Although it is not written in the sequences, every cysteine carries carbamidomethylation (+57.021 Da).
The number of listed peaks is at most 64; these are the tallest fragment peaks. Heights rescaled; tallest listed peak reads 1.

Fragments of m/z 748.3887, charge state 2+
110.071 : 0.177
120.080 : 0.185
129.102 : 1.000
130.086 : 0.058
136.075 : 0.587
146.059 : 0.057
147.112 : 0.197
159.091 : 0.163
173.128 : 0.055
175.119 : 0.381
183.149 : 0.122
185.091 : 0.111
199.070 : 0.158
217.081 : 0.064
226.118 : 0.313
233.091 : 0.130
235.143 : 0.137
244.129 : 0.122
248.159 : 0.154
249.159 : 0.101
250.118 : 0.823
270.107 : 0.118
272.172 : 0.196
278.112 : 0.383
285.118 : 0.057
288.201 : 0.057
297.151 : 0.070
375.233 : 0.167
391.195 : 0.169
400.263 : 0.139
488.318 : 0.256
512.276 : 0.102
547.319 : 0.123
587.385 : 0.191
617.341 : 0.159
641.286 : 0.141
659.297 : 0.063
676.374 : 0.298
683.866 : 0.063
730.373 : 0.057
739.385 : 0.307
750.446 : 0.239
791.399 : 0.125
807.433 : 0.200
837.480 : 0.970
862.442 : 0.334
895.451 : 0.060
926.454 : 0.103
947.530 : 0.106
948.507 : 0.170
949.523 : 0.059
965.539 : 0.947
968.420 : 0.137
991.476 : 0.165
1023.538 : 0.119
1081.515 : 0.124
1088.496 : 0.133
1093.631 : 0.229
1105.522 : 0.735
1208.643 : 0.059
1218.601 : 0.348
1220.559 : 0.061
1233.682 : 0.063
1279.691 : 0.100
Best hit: ESADKQSYVLSIR [99%]
Modifications: none
Precursor error: -3.3 ppm
Cleavages seen: 11 of 12
Source protein: Tyrosine-protein kinase (MEDL_53516, A0A8S3U615)
Residues: 150-162
Order not fixed by the main ion series: A3-D4
Labelled peaks:
110.071 : 0.177 "none"
120.080 : 0.185 "none"
129.102 : 1.000 "none"
130.086 : 0.058 "none"
136.075 : 0.587 "Imm-Y"
146.059 : 0.057 "none"
147.112 : 0.197 "none"
159.091 : 0.163 "none"
173.128 : 0.055 "none"
175.119 : 0.381 "y1+"
183.149 : 0.122 "none"
185.091 : 0.111 "none"
199.070 : 0.158 "b2-H2O+"
217.081 : 0.064 "b2+"
226.118 : 0.313 "none"
233.091 : 0.130 "none"
235.143 : 0.137 "none"
244.129 : 0.122 "none"
248.159 : 0.154 "none"
249.159 : 0.101 "none"
250.118 : 0.823 "none"
270.107 : 0.118 "b3-H2O+"
272.172 : 0.196 "none"
278.112 : 0.383 "none"
285.118 : 0.057 "none"
288.201 : 0.057 "y2+"
297.151 : 0.070 "none"
375.233 : 0.167 "y3+"
391.195 : 0.169 "none"
400.263 : 0.139 "none"
488.318 : 0.256 "y4+"
512.276 : 0.102 "none"
547.319 : 0.123 "y9++"
587.385 : 0.191 "y5+"
617.341 : 0.159 "none"
641.286 : 0.141 "b6-H2O+"
659.297 : 0.063 "b6+"
676.374 : 0.298 "none"
683.866 : 0.063 "y12++"
730.373 : 0.057 "none"
739.385 : 0.307 "prec-H2O++"
750.446 : 0.239 "y6+"
791.399 : 0.125 "none"
807.433 : 0.200 "none"
837.480 : 0.970 "y7+"
862.442 : 0.334 "none"
895.451 : 0.060 "none"
926.454 : 0.103 "none"
947.530 : 0.106 "y8-H2O+"
948.507 : 0.170 "y8-NH3+"
949.523 : 0.059 "none"
965.539 : 0.947 "y8+"
968.420 : 0.137 "none"
991.476 : 0.165 "none"
1023.538 : 0.119 "none"
1081.515 : 0.124 "none"
1088.496 : 0.133 "none"
1093.631 : 0.229 "y9+"
1105.522 : 0.735 "none"
1208.643 : 0.059 "none"
1218.601 : 0.348 "none"
1220.559 : 0.061 "none"
1233.682 : 0.063 "none"
1279.691 : 0.100 "y11+"

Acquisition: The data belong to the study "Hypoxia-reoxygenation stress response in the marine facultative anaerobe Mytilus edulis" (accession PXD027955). Sample origin: Mytilus edulis. Conditions of this sample: material: digestive gland mitochondria; extract: phosphoprotein enrichment; treatment: hypoxia-reoxygenation (10 min anoxia, 15 min reoxygenation). Digestion protease: trypsin. Tandem mass spectra were obtained on Q Exactive.